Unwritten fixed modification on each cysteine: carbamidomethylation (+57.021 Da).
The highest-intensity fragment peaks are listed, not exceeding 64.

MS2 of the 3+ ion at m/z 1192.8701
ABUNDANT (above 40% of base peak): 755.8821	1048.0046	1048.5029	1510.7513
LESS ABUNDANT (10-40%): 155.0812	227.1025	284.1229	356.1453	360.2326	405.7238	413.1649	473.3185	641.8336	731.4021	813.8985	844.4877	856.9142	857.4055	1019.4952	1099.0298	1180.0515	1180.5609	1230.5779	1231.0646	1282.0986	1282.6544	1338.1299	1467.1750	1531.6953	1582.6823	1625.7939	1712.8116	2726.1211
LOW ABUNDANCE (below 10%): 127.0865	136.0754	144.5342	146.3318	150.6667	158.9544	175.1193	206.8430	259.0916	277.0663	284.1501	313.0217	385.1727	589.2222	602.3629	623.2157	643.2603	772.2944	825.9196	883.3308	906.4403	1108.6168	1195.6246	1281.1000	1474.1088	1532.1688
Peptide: GPEETEEENTTYTGPEVSDPMSSTYIEELGKR isolated at M+1 [fairly high, 90%]
Modifications: none | Cleavages seen: 25 of 31 | From protein: Calpastatin (CAST, P20810) | Species: Homo sapiens | Measured neutral mass: 3575.588 Da (M+1 peak) | Order taken from the database: G1-P2, Y12-T13, P15-E16, P20-M21, T24-Y25, G30-K31
Assigned peaks:
175.1193	y1
360.2326	y3
473.3185	y4
602.3629	y5
731.4021	y6
844.4877	y7
1108.6168	y9
1195.6246	y10
1282.6544	y11
641.8336	y11^2
1510.7513	y13
755.8821	y13^2
1625.7939	y14
1712.8116	y15
856.9142	y15^2
906.4403	y16^2
1019.4952	y18^2
1048.0046	y19^2
1180.0515	y21^2
1230.5779	y22^2
1281.1000	y23^2
1338.1299	y24^2
1467.1750	y26^2
1531.6953	y27^2
155.0812	b2
284.1229	b3
413.1649	b4
643.2603	b6
772.2944	b7
883.3308	b8-H2O
127.0865	a2
385.1727	a4
227.1025	int PE
259.0916	int EE
356.1453	int PEE
136.0754	imm. Y
1048.5029	y19^2 M+1
1180.5609	y21^2 M+1

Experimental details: The sample was taken from Homo sapiens. The spectra were recorded with HCD fragmentation.